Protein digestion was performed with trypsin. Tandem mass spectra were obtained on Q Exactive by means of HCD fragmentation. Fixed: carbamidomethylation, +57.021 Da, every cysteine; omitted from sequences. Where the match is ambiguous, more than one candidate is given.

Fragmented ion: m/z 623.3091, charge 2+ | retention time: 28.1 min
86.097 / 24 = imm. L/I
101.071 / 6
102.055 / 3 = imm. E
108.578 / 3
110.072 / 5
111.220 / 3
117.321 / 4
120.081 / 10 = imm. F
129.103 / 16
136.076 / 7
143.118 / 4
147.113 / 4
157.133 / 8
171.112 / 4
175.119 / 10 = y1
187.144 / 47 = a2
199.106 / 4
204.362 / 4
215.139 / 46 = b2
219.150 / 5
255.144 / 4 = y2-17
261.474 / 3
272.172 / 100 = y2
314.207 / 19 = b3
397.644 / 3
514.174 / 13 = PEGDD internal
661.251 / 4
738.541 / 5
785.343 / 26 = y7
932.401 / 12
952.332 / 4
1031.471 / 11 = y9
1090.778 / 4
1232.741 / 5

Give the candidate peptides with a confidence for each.
TIVFPEGDDPR
Probability correct: 99%
Lower-ranked matches: none

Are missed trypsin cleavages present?
There are none.

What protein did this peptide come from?
Phosphate acetyltransferase (pta, E6MEW4, Pseudoramibacter alactolyticus), residues 17 to 27.

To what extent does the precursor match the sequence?
Using the theoretical m/z of 623.3091, one obtains an error of -0.1 ppm.